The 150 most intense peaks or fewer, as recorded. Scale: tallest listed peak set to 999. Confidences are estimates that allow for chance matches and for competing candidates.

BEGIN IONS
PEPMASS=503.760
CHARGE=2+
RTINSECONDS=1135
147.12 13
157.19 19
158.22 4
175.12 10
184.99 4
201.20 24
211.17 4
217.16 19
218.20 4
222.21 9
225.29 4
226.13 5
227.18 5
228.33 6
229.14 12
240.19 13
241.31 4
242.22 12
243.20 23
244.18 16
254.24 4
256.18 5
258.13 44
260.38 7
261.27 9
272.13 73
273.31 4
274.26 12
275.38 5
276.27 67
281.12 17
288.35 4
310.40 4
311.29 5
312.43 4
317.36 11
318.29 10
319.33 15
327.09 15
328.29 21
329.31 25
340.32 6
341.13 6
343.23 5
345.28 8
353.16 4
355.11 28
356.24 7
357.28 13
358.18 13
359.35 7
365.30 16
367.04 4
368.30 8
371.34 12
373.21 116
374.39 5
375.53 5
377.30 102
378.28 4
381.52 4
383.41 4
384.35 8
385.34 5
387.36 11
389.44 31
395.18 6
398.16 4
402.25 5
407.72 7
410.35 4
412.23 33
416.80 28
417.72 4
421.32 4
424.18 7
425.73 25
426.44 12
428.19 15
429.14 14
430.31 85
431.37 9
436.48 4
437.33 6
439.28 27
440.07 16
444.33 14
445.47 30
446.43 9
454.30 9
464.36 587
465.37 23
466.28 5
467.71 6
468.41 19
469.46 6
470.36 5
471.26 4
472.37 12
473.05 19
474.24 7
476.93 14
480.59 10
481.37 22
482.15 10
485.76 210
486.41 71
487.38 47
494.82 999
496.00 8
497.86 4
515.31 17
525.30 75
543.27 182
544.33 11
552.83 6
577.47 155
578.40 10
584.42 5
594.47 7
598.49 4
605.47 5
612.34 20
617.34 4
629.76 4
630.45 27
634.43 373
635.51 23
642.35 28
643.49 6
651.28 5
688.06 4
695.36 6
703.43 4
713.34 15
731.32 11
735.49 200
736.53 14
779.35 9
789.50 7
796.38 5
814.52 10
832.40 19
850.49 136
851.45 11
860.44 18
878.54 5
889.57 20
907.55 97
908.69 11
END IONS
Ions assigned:
y2 +TR 276.27
y3 +T 377.30
y4 +S 464.36
y5 +I 577.47
y6 +G 634.43
y7 +T 735.49
y8 +D 850.49
y8 2+ 425.73
y9 +G 907.55
b3 +VGD 272.13
b4 +T 373.21
b5 +G 430.31
b6 +I 543.27
b7 +S 630.45
y9-H2O 889.57
b4-H2O 355.11
b5-H2O 412.23
b6-H2O 525.30
precursor-H2O 2+ 494.82
b4-H2O isotope 356.24
b4 isotope 374.39
y3 isotope 378.28
b5 isotope 431.37
y4 isotope 465.37
b6 isotope 544.33
y5 isotope 578.40
y6 isotope 635.51
y7 isotope 736.53
y8 isotope 851.45
y9 isotope 908.69
Sequence: VGDTGISTTR (99%)
Modifications: none | Elemental formula: C40H71N13O17 | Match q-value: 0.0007 | Observed mass: 1005.505 Da | Order not fixed by the main ion series: T9-R10

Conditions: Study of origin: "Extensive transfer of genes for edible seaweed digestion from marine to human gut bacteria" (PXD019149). The specimen is from Bacteroides thetaiotaomicron. enzyme=trypsin. How were the spectra acquired? On LTQ Orbitrap Classic, using CID. Fragment masses are of low resolution, good to about 0.5 m/z.